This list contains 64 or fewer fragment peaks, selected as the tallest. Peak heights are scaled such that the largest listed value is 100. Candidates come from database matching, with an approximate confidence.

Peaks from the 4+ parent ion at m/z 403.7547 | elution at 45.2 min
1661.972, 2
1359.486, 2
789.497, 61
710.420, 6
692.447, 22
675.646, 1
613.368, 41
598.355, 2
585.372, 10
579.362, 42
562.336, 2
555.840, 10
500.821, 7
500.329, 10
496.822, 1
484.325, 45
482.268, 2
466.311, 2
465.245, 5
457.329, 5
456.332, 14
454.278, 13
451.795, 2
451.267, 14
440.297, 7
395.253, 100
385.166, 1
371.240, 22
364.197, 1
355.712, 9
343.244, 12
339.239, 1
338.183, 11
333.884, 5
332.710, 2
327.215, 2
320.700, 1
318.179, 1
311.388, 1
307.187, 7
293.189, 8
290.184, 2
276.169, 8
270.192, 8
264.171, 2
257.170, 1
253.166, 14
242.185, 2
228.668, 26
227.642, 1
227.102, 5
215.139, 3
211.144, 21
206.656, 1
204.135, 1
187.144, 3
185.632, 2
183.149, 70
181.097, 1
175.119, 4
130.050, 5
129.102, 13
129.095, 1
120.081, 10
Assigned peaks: 175.119 [y1]; 338.183 [y2]; 451.267 [y3]; 579.362 [y4]; 290.184 [y4^2+]; 692.447 [y5]; 789.497 [y6]; 395.253 [y6^2+]; 451.795 [y7^2+]; 333.884 [y8^3+]; 270.192 [b2]; 371.240 [b3]; 484.325 [b4]; 613.368 [b5]; 307.187 [b5^2+]; 710.420 [b6]; 355.712 [b6^2+]; 562.336 [y4-NH3]; 555.840 [y9-H2O^2+]; 253.166 [b2-NH3]; 466.311 [b4-H2O]; 343.244 [a3]; 456.332 [a4]; 585.372 [a5]; 183.149 [internal PI-CO]; 187.144 [internal TL-CO]; 211.144 [internal PI]; 215.139 [internal TL]; 227.102 [internal EP]; 242.185 [internal LK]; 339.239 [internal PLK]
Sequence: LRTLEPIPLKLYR 0.99
Mods: none
Formula: C76H130N20O18
Calculated mass: 1610.9872 Da
Explained intensity: 79%
Cleavages seen: 11 of 12
Protein's organism: Homo sapiens
Precursor neutral mass: 1610.990 Da
Order not shown by the fragments: L1-R2

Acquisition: Organism of origin: Homo sapiens. Digest: trypsin. Method used for fragmentation: HCD.